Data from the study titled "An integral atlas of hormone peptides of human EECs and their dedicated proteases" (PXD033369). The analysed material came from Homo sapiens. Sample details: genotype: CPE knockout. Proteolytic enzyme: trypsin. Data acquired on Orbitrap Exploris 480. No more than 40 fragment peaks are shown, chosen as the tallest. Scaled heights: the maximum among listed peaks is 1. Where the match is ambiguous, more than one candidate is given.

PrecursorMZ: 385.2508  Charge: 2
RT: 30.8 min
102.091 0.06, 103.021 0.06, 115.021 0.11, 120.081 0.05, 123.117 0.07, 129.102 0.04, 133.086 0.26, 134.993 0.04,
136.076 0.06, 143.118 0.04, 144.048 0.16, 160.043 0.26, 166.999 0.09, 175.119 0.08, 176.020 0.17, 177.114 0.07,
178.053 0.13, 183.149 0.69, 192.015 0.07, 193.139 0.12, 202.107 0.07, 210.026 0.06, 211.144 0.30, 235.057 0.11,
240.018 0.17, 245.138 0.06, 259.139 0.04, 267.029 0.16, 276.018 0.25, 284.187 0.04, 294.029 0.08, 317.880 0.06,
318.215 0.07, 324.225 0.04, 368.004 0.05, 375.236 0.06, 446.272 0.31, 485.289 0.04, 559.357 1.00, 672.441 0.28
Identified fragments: 175.12 is y1 +R, 375.24 is y3 +VT, 446.27 is y4 +A, 559.36 is y5 +I, 672.44 is y6 +I, 211.14 is b2 +PI, 324.23 is b3 +I, 259.14 is y2-NH3, 183.15 is a2
Matches:
  PIIAVTR [very strong]
PTMs: none
Molecular formula: C35H64N10O9
Calculated monoisotopic mass: 768.4858 Da
Mass error: +1.7 ppm
Share of listed intensity explained: 48%
Backbone bonds with an ion: 5 of 6
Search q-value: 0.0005
Species: Homo sapiens
Measured neutral mass: 768.487 Da
Specificity: one end was not made by the enzyme
Residues the ladder does not order: V5-T6